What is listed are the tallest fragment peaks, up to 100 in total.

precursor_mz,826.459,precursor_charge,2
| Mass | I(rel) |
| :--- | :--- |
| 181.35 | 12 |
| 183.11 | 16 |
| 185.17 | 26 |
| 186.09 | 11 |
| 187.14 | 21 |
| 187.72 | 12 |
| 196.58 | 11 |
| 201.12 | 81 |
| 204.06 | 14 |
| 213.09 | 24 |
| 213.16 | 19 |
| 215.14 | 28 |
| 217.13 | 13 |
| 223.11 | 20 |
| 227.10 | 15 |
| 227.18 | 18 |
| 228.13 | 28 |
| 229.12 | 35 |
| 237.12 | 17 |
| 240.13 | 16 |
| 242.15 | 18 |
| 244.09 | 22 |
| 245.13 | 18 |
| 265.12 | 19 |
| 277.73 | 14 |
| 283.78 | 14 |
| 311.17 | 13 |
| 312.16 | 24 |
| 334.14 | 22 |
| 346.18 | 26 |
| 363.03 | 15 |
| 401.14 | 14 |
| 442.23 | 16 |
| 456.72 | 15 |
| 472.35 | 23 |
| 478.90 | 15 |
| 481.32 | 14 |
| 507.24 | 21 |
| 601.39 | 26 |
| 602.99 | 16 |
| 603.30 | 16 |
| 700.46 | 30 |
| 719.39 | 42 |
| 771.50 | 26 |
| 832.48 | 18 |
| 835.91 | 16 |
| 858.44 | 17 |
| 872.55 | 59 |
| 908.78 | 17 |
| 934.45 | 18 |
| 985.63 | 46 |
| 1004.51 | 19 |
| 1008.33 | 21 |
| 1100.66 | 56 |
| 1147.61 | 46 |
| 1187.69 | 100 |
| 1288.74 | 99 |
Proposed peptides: {"LSYTSDLTAVEVLLK": "99%"}
Modified residues: none | Formula: C75H126N16O25 | From protein: Anaphase-promoting complex subunit 4 (APC4, Q04601) | Protein's organism: Saccharomyces cerevisiae | Precursor neutral mass: 1650.903 Da | Order not fixed by the main ion series: L1-S2, V12-K15
Fragment assignments: 183.11 b2-18, 185.17 VL-28 internal, 187.14 LT-28 internal, 201.12 b2, 213.16 VL internal, 215.14 LT internal, 227.18 LL internal, 229.12 DL internal, 237.12 YT-28 internal, 265.12 YT internal, 346.18 b3-18, 472.35 y4, 601.39 y5, 700.46 y6, 771.50 y7, 872.55 y8, 934.45 b9-18, 985.63 y9, 1100.66 y10, 1187.69 y11, 1288.74 y12

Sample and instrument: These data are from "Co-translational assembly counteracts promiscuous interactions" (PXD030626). The sample analysed here came from Saccharomyces cerevisiae. The digest was prepared with trypsin. The mass spectrometer used for acquisition was Orbitrap Fusion Lumos. Charge deconvolution was applied to those fragments whose charge was readable.